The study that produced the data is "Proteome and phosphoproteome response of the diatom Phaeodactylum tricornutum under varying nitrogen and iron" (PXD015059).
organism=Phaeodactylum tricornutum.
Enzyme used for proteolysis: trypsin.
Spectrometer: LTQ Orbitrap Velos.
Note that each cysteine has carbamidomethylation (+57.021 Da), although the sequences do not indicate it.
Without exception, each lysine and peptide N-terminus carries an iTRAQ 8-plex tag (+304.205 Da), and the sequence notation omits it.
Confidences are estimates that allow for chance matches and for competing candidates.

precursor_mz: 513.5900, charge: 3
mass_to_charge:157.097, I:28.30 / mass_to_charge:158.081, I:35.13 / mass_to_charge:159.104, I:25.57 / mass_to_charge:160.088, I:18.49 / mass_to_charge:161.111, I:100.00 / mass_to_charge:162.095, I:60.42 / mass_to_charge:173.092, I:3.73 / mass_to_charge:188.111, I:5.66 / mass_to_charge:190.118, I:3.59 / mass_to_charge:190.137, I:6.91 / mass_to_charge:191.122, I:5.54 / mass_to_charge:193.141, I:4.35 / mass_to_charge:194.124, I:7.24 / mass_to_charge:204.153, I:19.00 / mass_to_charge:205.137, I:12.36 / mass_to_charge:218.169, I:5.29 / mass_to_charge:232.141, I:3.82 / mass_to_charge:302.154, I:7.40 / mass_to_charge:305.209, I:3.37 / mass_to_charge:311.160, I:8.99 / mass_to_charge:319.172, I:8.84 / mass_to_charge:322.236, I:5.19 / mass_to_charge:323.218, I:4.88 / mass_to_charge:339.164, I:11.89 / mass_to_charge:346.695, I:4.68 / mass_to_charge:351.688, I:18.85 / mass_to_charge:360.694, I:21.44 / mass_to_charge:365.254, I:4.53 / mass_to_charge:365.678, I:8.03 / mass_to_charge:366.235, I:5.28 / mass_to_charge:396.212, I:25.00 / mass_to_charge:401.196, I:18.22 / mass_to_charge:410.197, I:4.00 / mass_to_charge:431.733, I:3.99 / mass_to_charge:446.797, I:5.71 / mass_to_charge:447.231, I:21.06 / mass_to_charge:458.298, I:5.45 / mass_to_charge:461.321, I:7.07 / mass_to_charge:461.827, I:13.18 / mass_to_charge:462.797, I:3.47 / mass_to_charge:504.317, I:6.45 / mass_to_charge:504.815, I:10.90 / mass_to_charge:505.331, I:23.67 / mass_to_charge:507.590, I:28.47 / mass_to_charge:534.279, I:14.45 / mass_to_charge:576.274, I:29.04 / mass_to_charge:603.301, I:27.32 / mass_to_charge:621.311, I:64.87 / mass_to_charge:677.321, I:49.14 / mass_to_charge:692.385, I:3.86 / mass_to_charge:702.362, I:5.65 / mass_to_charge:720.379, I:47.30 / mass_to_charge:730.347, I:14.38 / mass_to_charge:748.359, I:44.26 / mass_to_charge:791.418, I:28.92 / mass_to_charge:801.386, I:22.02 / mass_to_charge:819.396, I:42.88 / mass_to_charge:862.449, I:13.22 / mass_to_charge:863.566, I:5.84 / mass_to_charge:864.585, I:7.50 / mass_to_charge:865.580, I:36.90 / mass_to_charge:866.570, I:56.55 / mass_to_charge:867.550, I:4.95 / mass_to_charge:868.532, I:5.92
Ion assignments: y2 (232.141); y3 (319.172); y3^2 (160.088); y4 (447.231); y5 (576.274); y6 (677.321); y6^2 (339.164); y7 (748.359); y8 (819.396); y8^2 (410.197); b3 (534.279); b4 (621.311); b5 (720.379); b6 (791.418); b7 (862.449); y7-H2O (730.347); y7-H2O^2 (365.678); y8-H2O (801.386); y8-H2O^2 (401.196); b4-H2O (603.301); b5-H2O (702.362); a5 (692.385); precursor-H2O^3 (507.590); AT internal (173.092)
Ranking:
* GGDSVAATEQSGR (high, 99%)
Modified residues: only the fixed ones; Elemental formula: C54[13C]7H103N20[15N]O25; Calculated mass: 1537.7639 Da; Intensity explained: 46%; Bonds covered: 9 of 12; Protein's organism: Phaeodactylum tricornutum; Specificity: one end was not made by the enzyme